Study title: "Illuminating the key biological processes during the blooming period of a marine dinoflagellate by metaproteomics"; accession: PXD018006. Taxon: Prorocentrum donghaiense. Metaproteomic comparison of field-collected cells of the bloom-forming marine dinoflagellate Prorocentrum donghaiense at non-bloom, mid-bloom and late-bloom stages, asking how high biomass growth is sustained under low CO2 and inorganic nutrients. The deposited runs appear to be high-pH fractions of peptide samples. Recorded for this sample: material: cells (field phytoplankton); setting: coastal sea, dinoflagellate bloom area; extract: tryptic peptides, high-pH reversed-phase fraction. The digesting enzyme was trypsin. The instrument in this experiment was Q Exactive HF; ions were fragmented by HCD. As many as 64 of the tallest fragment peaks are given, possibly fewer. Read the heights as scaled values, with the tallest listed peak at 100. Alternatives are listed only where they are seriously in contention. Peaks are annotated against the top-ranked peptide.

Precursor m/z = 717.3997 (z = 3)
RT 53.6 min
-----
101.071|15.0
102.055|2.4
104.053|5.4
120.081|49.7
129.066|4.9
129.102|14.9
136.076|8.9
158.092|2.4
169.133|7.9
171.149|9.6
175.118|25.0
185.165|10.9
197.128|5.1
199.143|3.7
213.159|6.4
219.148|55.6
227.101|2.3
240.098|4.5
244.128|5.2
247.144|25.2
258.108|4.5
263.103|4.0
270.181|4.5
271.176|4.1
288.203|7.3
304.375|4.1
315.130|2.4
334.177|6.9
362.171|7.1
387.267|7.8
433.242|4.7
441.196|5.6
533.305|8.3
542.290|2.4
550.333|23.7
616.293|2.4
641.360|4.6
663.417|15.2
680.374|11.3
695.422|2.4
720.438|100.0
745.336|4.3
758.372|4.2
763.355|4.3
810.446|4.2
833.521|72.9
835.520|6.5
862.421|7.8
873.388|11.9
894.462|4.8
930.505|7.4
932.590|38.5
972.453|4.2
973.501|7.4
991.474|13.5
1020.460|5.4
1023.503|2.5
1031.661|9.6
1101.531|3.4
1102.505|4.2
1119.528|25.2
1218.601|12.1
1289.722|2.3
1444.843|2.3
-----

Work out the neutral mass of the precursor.
Subtract 1.00728 from the m/z and multiply the result by 3: 2149.177 Da.

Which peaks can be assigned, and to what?
175.118 = y1 +R, 288.203 = y2 +I, 387.267 = y3 +V, 550.333 = y4 +Y, 663.417 = y5 +L, 720.438 = y6 +G, 833.521 = y7 +L, 932.590 = y8 +V, 1031.661 = y9 +V, 1444.843 = y13, 247.144 = b2 +VF, 362.171 = b3 +D, 763.355 = b7, 862.421 = b8 +V, 991.474 = b9 +E, 1119.528 = b10 +Q, 1218.601 = b11 +V, 158.092 = y1-NH3, 271.176 = y2-NH3, 533.305 = y4-NH3, 1101.531 = b10-H2O, 1102.505 = b10-NH3, 219.148 = a2, 334.177 = a3, 171.149 = int. VV-CO, 185.165 = int. VL-CO, 199.143 = int. VV, 213.159 = int. VL, 240.098 = int. EQ-H2O, 244.128 = int. DK, 258.108 = int. EQ, 263.103 = int. FD, 270.181 = int. VLG, 433.242 = int. GLYV, 101.071 = imm. Q, 102.055 = imm. E, 120.081 = imm. F, 136.076 = imm. Y

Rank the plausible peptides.
VFDTDKGVEQVVLGLYVIR (99%)

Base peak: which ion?
m/z 720.438 is y6: the last 6 residues (GLYVIR), charge 1+.

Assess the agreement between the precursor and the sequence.
With a calculated m/z of 717.4000, the error comes to -0.5 ppm.

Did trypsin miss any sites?
Yes; the enzyme missed 1, after K6.